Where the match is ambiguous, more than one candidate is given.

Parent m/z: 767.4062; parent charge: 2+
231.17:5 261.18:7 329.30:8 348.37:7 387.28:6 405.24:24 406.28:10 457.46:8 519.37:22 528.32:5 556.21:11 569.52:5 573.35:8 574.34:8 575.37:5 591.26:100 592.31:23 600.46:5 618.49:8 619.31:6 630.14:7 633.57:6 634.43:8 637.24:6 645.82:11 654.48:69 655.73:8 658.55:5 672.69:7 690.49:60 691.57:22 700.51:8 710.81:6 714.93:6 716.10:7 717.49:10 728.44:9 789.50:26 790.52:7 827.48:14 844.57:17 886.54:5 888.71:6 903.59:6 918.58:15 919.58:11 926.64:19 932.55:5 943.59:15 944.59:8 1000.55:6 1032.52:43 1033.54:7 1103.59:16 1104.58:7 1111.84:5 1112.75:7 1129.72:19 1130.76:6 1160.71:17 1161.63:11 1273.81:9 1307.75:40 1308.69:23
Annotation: y2 +NK 261.18, y3 +S 348.37, y4 +G 405.24, y5 +W 591.26, y6 +V 690.49, y7 +V 789.50, y8 +E 918.58, y9 +N 1032.52, y10 +A 1103.59, y11 +G 1160.71, y12 +F 1307.75, y12 2+ 654.48, b8 844.57, b9 +V 943.59, b10 +W 1129.72, b12 +GS 1273.81, y4-H2O 387.28, y5-H2O 573.35, b7-NH3 728.44, b8-NH3 827.48, b9-NH3 926.64, b10-NH3 1112.75, a7 717.49, y5 M+1 592.31, y6 M+1 691.57, y7 M+1 790.52, y8 M+1 919.58, b9 M+1 944.59, y9 M+1 1033.54, y10 M+1 1104.58, b10 M+1 1130.76, y11 M+1 1161.63, y12 M+1 1308.69
Proposed peptide: LIFGANEVVWGSNK
Probability correct: 0.99
Mods: none | Chemical formula: C71H108N18O20 | Error: -0.6 ppm | Matched intensity: 75% | Cleavages seen: 11 of 13 | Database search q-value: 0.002

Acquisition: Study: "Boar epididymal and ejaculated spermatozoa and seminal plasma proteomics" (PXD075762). Species: Sus scrofa domesticus. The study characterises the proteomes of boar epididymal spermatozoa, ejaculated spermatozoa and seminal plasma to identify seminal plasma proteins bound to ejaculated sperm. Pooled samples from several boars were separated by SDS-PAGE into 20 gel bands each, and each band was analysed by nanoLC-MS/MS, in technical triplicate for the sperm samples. Experimental condition: strain: Pietrain; material: epididymal spermatozoa; health: mature fertile; fraction: gel band 17; extract: SDS extraction, SDS-PAGE in-gel tryptic digest. Proteins were cut into peptides with trypsin. Mass spectrometer: LTQ Orbitrap Velos. Fragmentation method: CID. Fragment tolerance: 0.5 m/z.